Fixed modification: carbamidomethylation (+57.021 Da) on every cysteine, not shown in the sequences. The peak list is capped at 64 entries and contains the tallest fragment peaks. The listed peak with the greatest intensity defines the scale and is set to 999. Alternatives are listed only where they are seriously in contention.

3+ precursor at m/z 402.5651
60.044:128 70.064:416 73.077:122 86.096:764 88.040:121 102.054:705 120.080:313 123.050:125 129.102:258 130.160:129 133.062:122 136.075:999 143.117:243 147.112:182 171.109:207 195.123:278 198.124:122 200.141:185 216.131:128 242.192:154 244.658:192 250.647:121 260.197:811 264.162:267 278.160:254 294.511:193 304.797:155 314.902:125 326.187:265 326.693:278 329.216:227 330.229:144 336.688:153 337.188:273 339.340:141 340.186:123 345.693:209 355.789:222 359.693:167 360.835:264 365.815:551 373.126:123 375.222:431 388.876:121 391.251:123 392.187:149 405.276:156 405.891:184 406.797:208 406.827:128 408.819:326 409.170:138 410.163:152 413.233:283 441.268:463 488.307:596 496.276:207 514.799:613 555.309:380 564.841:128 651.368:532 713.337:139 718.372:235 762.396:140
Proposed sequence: SKLPEYLDIK (high, 99%)
Formula: C56H92N12O17
Monoisotopic mass: 1204.6703 Da
Precursor mass error: +2.6 ppm
Cleavages seen: 7 of 9
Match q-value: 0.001
Organism: Equus caballus
Neutral mass: 1204.673 Da
Fragment matches: 60.044 a1, 70.064 imm. P, 86.096 imm. L/I, 88.040 imm. D, 102.054 imm. E, 129.102 y1-H2O, 136.075 imm. Y, 147.112 y1, 198.124 b2-H2O, 216.131 b2, 244.658 y4(2+), 260.197 y2, 278.160 b5(2+), 326.187 y5(2+), 329.216 b3, 340.186 LPE internal, 359.693 b6(2+), 375.222 y3, 488.307 y4, 555.309 b5, 651.368 y5, 718.372 b6, 762.396 y6-H2O

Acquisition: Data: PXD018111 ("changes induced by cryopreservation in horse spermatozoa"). The sample was obtained from Equus caballus. The study examines how cryopreservation changes the proteome of stallion spermatozoa. It uses a split-sample design: each ejaculate was divided into a fresh aliquot and a frozen-thawed aliquot. Samples were pooled per stallion before LC-MS/MS proteomics. Sample details: material: spermatozoa; method: UHPLC-Q-TOF MS/MS, positive mode. The proteins were cleaved with trypsin. Acquired with CID fragmentation.